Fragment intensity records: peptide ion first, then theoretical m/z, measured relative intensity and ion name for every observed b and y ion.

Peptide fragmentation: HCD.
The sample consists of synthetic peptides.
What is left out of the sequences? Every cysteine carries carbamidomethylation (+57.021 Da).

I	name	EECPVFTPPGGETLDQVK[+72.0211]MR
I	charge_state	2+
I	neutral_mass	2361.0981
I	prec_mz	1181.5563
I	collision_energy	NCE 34
peak_mz      Relative     annotation
======================================
1600.800     0.14         y14
1499.752     1.00         y13
1402.699     0.22         y12
1305.647     0.18         y11
1062.561     0.09         y8
750.380      0.43         y13++
733.403      0.43         y5
701.853      0.09         y12++
605.344      0.08         y4
506.276      0.07         y3
259.092      0.09         b2
175.119      0.19         y1

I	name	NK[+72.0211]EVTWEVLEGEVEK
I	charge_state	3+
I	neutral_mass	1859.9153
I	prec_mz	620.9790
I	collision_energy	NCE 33
peak_mz      Relative     annotation
======================================
1058.515     0.05         b8
1031.526     0.12         y9
959.447      0.29         b7
902.483      0.48         y8
830.404      0.18         b6
803.415      1.00         y7
690.330      0.89         y6
644.325      0.20         b5
561.288      0.72         y5
543.277      0.33         b4
504.266      0.04         y4
480.227      0.03         b7++
444.209      0.46         b3
402.211      0.08         y7++
375.224      0.27         y3
315.166      0.49         b2
276.155      0.20         y2
147.113      0.25         y1

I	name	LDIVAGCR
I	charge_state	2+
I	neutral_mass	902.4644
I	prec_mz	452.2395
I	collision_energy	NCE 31
peak_mz      Relative     annotation
======================================
790.388      0.35         y7
729.360      0.01         b7
675.361      0.46         y6
562.277      0.91         y5
512.308      0.01         b5
463.208      1.00         y4
392.171      0.31         y3
342.202      0.31         b3
338.184      0.04         y6++
335.150      0.03         y2
281.642      0.03         y5++
229.118      0.59         b2
175.119      0.37         y1

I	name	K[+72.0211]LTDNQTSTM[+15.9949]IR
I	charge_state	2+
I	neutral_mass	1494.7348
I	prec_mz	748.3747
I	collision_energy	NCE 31
peak_mz      Relative     annotation
======================================
1295.626     0.09         y11
1182.542     1.00         y10
1081.494     0.17         y9
966.467      0.12         y8
852.424      0.17         y7
772.384      0.07         b6
724.366      0.51         y6
644.325      0.09         b5
623.318      0.17         y5
541.251      0.06         y9++
536.286      0.09         y4
530.282      0.06         b4
483.737      0.07         y8++
435.238      0.08         y3
415.255      0.36         b3
314.207      0.57         b2
288.203      0.06         y2
175.119      0.23         y1

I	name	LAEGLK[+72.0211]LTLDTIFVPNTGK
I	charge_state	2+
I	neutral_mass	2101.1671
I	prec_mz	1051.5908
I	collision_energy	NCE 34
peak_mz      Relative     annotation
======================================
1618.905     0.01         y14
1418.789     0.04         y13
1305.705     0.05         y12
1227.683     0.01         b11
1204.657     0.03         y11
1126.635     0.01         b10
1091.573     0.04         y10
976.546      0.03         y9
898.524      0.01         b8
875.499      0.02         y8
797.477      0.02         b7
762.414      0.07         y7
744.421      0.01         b13++
684.393      0.05         b6
615.346      0.12         y6
516.278      1.00         y5
484.277      0.04         b5
419.225      0.07         y4
371.193      0.09         b4
314.171      0.02         b3
305.182      0.14         y3
204.134      0.05         y2
185.128      0.07         b2
147.113      0.03         y1

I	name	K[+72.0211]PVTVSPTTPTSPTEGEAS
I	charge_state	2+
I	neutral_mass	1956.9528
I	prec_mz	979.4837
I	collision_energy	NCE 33
peak_mz      Relative     annotation
======================================
1274.575     0.11         y13
1268.673     0.42         b12
1181.641     0.22         b11
1076.474     0.06         y11
983.541      0.73         b9
975.427      0.75         y10
882.493      0.25         b8
777.326      0.26         y8
690.294      0.95         y7
684.393      0.71         b6
597.361      0.56         b5
593.241      0.06         y6
498.292      0.33         b4
492.194      0.12         y5
397.245      1.00         b3
298.176      0.38         b2
177.087      0.32         y2
106.050      0.07         y1

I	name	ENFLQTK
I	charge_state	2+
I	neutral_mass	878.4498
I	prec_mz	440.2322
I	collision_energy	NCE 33
peak_mz      Relative     annotation
======================================
750.414      0.06         y6
636.372      0.33         y5
489.303      0.60         y4
391.161      0.02         b3
376.219      0.41         y3
318.689      0.01         y5++
248.160      0.71         y2
244.093      0.14         b2
147.113      1.00         y1